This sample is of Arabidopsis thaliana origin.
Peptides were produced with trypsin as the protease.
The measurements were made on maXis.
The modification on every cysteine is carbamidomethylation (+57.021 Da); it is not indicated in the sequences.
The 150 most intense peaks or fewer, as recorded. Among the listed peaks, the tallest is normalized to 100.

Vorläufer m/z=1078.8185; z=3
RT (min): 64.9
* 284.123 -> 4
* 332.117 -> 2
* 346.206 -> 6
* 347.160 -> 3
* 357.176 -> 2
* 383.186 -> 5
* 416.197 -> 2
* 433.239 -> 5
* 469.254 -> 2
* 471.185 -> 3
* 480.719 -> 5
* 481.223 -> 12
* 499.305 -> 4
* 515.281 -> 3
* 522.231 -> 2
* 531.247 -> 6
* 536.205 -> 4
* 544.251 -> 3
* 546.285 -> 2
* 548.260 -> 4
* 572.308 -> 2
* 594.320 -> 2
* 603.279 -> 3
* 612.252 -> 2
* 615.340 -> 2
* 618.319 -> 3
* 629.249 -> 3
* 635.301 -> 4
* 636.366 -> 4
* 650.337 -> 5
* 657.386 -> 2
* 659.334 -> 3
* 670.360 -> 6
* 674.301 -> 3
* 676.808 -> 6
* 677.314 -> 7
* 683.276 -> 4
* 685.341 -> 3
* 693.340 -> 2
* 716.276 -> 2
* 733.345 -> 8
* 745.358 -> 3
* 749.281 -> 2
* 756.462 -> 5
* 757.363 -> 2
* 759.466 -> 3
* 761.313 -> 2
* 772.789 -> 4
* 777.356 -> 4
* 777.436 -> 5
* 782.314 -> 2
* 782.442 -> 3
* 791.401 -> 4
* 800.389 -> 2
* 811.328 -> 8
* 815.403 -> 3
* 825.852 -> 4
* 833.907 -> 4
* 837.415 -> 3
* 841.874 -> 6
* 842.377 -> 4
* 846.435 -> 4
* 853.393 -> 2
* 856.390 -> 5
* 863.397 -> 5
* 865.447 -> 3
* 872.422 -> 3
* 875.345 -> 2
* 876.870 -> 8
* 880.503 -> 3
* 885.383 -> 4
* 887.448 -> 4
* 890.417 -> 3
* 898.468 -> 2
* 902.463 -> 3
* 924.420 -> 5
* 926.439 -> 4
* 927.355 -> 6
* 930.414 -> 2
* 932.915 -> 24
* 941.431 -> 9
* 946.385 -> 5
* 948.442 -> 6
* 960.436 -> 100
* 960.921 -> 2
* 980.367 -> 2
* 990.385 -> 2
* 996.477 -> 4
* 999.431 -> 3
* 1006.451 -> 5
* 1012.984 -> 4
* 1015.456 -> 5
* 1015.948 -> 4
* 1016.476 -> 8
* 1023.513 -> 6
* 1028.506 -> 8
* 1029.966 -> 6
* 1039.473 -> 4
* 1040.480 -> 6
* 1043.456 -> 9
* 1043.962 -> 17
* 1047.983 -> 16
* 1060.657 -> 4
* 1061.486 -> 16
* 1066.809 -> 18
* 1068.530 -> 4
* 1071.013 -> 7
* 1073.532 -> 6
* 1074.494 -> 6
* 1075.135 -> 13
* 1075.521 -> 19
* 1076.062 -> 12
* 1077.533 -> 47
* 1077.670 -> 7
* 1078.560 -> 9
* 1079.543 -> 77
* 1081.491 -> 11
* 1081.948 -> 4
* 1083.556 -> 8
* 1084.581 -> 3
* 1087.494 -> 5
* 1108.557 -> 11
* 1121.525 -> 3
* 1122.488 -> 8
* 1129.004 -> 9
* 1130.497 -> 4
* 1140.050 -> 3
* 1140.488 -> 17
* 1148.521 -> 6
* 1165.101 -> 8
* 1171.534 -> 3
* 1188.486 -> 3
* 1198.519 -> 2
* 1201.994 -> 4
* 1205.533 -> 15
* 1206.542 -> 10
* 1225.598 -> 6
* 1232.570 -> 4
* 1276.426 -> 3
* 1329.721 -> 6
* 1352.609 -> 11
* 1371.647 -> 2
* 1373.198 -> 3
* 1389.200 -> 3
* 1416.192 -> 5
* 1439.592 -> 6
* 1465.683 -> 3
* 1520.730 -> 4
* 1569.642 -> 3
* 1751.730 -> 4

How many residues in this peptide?
Residue count: 30.

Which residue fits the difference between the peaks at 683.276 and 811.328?
Taking the difference yields 128.052, in agreement with glutamine (Q), residue mass 128.059.

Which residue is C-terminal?
Residue: lysine (K).

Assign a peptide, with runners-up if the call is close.
MTSDTFQDTIGNEELSLFGSTPNNSDSAQK [confident, 99%]

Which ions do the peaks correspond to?
| m/z | ion |
|---|---|
| 346.206 | y3+ |
| 433.239 | y4+ |
| 480.719 | y9++ |
| 531.247 | y10++ |
| 536.205 | b5+ |
| 548.260 | y5+ |
| 603.279 | y12++ |
| 635.301 | y6+ |
| 676.808 | y13++ |
| 677.314 | y13++ isotope |
| 683.276 | b6+ |
| 733.345 | y14++ |
| 811.328 | b7+ |
| 863.397 | y8+ |
| 960.436 | y9+ |
| 1039.473 | y20-NH3++ |
| 1047.983 | y20++ |
| 1061.486 | y10+ |
| 1122.488 | b10-H2O+ |
| 1130.497 | y11-H2O+ |
| 1140.488 | b10+ |
| 1148.521 | y11+ |
| 1205.533 | y12+ |
| 1206.542 | y12+ isotope |
| 1352.609 | y13+ |
| 1465.683 | y14+ |
| 1569.642 | b14+ |
| 1751.730 | b16-H2O+ |

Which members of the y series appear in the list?
y3, y4, y5, y6, y8, y9, y10, y11, y12, y13, y14 and y20.

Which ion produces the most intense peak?
It is y9+ at m/z 960.436: the last 9 residues (PNNSDSAQK), charge 1+.

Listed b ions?
b5, b6, b7, b10 and b14.